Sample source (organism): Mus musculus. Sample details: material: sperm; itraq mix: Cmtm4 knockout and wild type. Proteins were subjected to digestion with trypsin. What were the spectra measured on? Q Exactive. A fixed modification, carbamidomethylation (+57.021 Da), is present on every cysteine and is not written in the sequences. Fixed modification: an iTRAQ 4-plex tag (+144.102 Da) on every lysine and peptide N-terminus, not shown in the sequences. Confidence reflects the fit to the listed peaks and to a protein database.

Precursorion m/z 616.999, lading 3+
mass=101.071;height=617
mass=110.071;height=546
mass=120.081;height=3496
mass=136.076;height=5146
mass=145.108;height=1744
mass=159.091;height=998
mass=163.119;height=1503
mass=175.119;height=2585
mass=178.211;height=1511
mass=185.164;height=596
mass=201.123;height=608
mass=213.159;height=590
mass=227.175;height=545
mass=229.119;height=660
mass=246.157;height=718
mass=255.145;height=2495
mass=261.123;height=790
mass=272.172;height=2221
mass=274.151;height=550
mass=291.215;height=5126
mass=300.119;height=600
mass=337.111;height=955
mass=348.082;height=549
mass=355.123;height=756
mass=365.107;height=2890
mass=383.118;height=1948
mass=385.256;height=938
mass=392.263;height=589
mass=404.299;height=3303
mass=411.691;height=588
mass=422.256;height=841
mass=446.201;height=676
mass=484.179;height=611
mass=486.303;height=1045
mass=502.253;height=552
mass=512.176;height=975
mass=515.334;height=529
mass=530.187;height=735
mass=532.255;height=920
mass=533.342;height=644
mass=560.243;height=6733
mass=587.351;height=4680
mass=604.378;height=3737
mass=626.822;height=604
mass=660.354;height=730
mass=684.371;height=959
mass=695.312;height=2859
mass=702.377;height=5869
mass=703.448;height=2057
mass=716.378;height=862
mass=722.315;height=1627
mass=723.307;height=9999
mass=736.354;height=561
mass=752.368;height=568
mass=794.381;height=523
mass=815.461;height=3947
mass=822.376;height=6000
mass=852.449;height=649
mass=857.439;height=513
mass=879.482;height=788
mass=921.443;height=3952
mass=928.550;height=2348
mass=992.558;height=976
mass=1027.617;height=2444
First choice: DGENYVVLLDTTLPR
ID confidence: 0.99
Formula: C79[13C]3H133N20[15N]O27
Bonds covered: 12 of 14
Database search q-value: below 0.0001
Residues the ladder does not order: D1-E3
Peak labels:
| m/z | ion |
|---|---|
| 136.076 | immonium Y |
| 145.108 | tag ion |
| 175.119 | y1 |
| 185.164 | internal VL-CO |
| 201.123 | internal LD-CO |
| 213.159 | internal VL |
| 227.175 | internal LL |
| 229.119 | internal LD |
| 255.145 | y2-NH3 |
| 272.172 | y2 |
| 385.256 | y3 |
| 446.201 | b3 |
| 486.303 | y4 |
| 560.243 | b4 |
| 587.351 | y5 |
| 684.371 | y6-H2O |
| 695.312 | a5 |
| 702.377 | y6 |
| 723.307 | b5 |
| 794.381 | a6 |
| 815.461 | y7 |
| 822.376 | b6 |
| 921.443 | b7 |
| 928.550 | y8 |
| 1027.617 | y9 |